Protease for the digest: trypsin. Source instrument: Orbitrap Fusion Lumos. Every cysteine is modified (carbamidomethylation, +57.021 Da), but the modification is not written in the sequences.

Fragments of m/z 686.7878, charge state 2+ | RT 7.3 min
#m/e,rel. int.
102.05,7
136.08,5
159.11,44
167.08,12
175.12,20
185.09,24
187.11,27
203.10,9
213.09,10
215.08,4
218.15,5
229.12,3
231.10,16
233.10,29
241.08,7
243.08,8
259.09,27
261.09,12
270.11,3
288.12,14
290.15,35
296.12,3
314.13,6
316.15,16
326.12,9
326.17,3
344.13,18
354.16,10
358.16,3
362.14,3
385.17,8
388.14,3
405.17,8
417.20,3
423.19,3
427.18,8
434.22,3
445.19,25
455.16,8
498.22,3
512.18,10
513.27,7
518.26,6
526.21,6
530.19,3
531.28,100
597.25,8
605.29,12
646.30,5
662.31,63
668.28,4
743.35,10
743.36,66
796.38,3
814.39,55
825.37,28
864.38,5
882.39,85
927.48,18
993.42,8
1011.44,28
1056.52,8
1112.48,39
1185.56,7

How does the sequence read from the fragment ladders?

The precursor's neutral mass is 1371.561 Da, given m/z 686.7878 and charge 2+.

y series, read from the C-terminus, starting from water plus a proton (19.018):
y1 175.12: +156.10 = R
y2 290.15: +115.03 = D
y3 405.17: +115.02 = D
y4 518.26: +113.09 = L/I
y5 605.29: +87.03 = S
y6 662.31: +57.02 = G
y7 825.37: +163.06 = Y
y8 882.39: +57.02 = G
y9 1011.44: +129.05 = E
y10 1112.48: +101.04 = T
Remainder from the last y ion to MH+: 260.09 = a gap that fits E + M (order open)

Reading the b ions from the N-terminus, with a proton (1.007) as the start:
b2 261.09: +260.08 = a gap that fits E + M (order open)
b3 362.14: +101.05 = T

Reading, N- to C-terminus: (260.08 Da)TEGYGSLDDR (unresolved stretches are given as masses). L = Leu or Ile.

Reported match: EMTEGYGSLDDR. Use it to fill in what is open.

EM accounts for the 260.08 gap (calc. 260.083).
Whole peptide: calculated 1371.561 Da, measured 1371.561.

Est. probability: 0.99
Fragment assignments: y1 175.12, y2 290.15, y3 405.17, y4 518.26, y5 605.29, y6 662.31, y7 825.37, y8 882.39, y9 1011.44, y10 1112.48, b2 261.09, b3 362.14, y3-NH3 388.14, y8-H2O 864.38, y9-H2O 993.42, b2-H2O 243.08, b3-H2O 344.13, b5-H2O 530.19, a1 102.05, a2 233.10, int. TE-CO 203.10, int. TE-H2O 213.09, int. LD 229.12, int. TE 231.10, int. TEG-H2O 270.11, int. TEG 288.12, int. SLD 316.15, imm Y 136.08